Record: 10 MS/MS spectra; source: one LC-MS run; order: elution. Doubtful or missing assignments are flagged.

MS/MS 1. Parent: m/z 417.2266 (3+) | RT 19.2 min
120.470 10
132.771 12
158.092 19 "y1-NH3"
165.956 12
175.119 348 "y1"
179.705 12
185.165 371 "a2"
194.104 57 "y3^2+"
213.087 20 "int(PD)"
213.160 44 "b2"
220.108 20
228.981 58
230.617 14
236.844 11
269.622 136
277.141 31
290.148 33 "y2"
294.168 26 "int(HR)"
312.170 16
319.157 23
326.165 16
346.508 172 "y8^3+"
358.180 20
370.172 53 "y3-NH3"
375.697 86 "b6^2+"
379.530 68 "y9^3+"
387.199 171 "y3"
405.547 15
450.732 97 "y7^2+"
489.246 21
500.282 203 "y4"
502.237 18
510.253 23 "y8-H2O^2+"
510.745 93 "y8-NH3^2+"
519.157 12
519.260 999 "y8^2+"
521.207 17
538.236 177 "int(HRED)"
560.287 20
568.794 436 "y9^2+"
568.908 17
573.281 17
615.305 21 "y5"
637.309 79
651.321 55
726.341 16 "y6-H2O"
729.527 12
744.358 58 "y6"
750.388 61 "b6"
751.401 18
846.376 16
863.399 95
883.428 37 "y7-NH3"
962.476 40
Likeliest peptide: LVHREDLPDR
Confidence in the match: confident, 99%
Monoisotopic mass: 1248.6575 Da

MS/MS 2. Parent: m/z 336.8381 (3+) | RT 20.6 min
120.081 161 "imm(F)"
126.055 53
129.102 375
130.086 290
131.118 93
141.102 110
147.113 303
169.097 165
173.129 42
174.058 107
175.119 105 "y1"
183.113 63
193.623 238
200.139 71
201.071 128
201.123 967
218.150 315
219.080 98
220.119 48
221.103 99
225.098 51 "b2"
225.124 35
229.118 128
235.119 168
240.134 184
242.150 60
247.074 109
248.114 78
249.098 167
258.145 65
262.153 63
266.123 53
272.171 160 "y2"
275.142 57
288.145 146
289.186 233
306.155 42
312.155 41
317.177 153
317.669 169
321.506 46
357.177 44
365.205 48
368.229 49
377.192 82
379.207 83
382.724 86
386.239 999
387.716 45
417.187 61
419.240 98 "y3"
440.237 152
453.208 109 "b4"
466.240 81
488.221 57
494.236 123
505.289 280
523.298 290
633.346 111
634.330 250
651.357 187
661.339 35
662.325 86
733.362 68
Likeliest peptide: HSLDHFPR
Confidence in the match: fairly confident, 85%
Not ruled out: EDMKRMAK [doubtful, 10%]
The fragments do not clearly separate these candidates.
Monoisotopic mass: 1007.4937 Da
Another precursor seems to contribute: MDLQHPAAK/3 at m/z 337.51, with y1 147.113, y2 218.150, b2 247.074, y3 289.186, y4 386.239, y5 523.298, y6 651.357

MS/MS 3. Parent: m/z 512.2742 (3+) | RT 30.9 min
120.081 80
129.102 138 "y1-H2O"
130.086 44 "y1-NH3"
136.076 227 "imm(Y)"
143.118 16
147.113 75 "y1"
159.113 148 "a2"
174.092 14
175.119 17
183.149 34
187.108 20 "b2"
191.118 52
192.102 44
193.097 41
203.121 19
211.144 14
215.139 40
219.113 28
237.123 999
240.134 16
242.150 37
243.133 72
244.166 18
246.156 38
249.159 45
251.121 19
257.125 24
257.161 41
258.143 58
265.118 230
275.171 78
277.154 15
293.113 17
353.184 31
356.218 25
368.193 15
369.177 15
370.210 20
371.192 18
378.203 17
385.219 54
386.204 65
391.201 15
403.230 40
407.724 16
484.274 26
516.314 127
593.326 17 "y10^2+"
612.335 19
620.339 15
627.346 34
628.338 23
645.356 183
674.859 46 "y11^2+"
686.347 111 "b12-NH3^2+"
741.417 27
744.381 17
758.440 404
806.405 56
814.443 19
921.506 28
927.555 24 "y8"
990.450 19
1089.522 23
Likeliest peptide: SVYEEPVRSEVIK
Confidence in the match: fairly confident, 90%
Monoisotopic mass: 1533.8039 Da

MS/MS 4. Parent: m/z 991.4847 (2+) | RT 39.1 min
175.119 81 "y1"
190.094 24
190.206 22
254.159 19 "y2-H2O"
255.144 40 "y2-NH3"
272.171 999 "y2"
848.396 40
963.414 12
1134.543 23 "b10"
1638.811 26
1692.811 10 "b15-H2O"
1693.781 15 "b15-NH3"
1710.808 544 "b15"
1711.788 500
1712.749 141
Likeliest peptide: ISALAYEDRDQYVADPR
Confidence in the match: tentative, 60%

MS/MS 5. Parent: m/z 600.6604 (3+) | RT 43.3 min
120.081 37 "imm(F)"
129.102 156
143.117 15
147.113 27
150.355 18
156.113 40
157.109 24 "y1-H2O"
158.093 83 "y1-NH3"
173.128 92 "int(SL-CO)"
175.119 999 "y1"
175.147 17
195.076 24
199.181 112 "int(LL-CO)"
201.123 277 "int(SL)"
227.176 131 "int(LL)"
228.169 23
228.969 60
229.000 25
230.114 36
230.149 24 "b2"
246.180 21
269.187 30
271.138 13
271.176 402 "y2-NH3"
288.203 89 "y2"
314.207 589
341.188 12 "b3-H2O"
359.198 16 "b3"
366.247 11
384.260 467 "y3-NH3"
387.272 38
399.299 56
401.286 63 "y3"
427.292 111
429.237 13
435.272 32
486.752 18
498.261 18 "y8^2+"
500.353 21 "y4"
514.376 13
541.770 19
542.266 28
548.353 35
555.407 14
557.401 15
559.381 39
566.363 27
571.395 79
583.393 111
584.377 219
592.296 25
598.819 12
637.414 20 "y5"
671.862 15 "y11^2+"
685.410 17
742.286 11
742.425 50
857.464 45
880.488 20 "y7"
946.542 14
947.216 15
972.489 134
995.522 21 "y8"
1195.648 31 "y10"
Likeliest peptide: TKEVFSLDNEHVLLR
Confidence in the match: confident, 99%
Monoisotopic mass: 1798.9577 Da

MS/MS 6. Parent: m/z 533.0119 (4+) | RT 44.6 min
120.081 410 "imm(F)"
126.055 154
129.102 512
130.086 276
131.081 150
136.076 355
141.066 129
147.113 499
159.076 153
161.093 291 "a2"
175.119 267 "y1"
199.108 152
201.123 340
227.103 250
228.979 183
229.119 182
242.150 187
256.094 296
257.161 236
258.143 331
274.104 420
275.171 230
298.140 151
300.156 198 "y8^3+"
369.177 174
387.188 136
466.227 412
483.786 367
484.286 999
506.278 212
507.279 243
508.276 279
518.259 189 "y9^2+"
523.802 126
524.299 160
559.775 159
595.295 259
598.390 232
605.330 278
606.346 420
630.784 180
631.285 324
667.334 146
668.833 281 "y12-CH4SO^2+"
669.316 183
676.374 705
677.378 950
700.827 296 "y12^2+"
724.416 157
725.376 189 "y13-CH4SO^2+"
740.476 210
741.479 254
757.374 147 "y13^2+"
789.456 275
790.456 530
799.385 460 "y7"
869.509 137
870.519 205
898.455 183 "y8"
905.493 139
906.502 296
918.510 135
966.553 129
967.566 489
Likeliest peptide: TSQADLLFAM[Oxidation]HVGHGEFPR
Confidence in the match: fairly confident, 90%
Monoisotopic mass: 2128.0160 Da

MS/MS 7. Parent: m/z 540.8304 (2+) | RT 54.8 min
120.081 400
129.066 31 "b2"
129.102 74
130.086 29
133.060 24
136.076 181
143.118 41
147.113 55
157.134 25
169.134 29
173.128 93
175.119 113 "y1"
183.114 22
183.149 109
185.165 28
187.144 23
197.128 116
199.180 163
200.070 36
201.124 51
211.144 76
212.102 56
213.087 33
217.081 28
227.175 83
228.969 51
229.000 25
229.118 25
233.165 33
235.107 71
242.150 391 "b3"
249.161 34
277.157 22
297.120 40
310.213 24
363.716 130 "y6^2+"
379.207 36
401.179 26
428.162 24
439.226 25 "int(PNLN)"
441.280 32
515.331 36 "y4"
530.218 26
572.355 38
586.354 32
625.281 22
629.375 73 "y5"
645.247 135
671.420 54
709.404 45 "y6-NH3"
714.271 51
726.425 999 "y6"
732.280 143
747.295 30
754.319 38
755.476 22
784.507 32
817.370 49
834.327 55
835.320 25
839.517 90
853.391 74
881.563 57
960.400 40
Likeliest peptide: GALLPNLNLR
Confidence in the match: confident, 99%
Monoisotopic mass: 1079.6451 Da

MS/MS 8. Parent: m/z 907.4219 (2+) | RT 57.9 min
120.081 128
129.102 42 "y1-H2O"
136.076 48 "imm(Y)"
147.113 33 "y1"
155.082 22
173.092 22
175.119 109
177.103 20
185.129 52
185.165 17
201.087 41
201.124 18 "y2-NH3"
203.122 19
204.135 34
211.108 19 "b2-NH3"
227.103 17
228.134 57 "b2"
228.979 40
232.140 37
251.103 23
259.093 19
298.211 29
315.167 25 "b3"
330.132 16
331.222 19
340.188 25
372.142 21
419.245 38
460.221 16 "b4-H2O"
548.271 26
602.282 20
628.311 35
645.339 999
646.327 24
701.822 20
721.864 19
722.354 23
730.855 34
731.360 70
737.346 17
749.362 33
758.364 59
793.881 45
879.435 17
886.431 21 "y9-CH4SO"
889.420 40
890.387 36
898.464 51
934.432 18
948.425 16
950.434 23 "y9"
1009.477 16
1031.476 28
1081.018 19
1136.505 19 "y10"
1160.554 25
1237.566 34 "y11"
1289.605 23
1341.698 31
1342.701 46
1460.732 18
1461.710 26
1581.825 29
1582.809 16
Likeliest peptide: VQSYVTWGELNM[Oxidation]DGAK
Confidence in the match: fairly confident, 90%
Monoisotopic mass: 1812.8353 Da

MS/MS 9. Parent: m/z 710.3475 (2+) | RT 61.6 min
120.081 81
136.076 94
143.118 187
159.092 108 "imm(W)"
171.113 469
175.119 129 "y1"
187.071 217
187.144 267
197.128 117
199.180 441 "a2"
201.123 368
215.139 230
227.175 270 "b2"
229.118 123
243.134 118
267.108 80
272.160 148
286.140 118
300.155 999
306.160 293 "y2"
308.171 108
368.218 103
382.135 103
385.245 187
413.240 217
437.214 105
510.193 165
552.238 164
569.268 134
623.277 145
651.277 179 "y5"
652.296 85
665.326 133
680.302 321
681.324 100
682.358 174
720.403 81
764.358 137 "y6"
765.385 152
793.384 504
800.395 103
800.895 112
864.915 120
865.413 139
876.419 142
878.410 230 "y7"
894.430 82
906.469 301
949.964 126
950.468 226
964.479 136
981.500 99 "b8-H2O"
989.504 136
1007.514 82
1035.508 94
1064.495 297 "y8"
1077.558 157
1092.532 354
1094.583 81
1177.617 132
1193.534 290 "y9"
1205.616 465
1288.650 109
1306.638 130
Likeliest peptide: ILEWNLTEDMR
Confidence in the match: confident, 99%
Monoisotopic mass: 1418.6864 Da

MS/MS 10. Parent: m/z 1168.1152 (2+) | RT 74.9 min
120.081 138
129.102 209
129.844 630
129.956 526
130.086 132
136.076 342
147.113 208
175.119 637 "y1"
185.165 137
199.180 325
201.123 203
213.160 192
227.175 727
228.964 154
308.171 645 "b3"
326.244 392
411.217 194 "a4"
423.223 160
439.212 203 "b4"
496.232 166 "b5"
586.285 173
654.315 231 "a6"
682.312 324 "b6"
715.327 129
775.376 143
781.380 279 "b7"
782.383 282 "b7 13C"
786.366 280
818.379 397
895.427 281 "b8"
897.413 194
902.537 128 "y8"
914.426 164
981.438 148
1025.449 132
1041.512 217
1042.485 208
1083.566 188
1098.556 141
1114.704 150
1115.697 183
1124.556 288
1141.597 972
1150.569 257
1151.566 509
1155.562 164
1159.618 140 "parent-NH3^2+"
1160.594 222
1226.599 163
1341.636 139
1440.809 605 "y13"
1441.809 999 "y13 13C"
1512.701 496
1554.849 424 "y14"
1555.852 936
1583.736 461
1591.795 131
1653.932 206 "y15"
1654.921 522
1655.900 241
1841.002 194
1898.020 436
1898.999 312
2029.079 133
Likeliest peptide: IGHMGWVNPNDVITTIAVLER
Confidence in the match: fairly confident, 90%
Monoisotopic mass: 2334.2154 Da

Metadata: Sample conditions: organism: Metallosphaera javensis; material: whole cells; treatment: none (host monoculture). For digestion, trypsin was used. Recorded with HCD fragmentation (instrument: Orbitrap Exploris 480).